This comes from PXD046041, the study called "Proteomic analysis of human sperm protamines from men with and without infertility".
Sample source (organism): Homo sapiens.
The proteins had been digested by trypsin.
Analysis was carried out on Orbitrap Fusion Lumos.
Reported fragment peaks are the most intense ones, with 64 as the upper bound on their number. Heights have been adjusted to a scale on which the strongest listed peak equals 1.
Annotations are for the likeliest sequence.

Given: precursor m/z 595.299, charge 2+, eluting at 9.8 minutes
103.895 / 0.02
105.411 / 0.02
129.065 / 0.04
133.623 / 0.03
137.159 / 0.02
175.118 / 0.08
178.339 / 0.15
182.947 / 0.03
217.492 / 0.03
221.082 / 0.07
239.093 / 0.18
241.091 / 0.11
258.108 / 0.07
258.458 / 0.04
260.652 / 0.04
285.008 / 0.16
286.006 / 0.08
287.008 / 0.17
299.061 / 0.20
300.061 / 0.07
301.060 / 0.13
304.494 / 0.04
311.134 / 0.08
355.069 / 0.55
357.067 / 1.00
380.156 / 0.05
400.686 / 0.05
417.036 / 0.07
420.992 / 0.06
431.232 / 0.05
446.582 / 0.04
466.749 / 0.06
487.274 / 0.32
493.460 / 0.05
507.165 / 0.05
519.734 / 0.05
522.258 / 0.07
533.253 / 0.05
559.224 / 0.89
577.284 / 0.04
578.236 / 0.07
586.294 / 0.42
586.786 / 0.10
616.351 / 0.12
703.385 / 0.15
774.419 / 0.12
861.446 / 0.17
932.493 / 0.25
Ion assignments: 175.118 -> y1 +R, 616.351 -> y6, 703.385 -> y7 +S, 774.419 -> y8 +A, 861.446 -> y9 +S, 431.232 -> y9++, 932.493 -> y10 +A, 466.749 -> y10++, 258.108 -> b2 +EQ, 522.258 -> y11-NH3++, 311.134 -> b3-H2O, 586.294 -> prec-H2O++, 586.786 -> prec-NH3++
Possible sequences:
1. EQASASGAQKGR (0.99)
Calculated mass: 1188.5847 Da
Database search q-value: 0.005
Protein match: Semenogelin-2 (SEMG2, Q02383)
Location: 174-185
Organism: Homo sapiens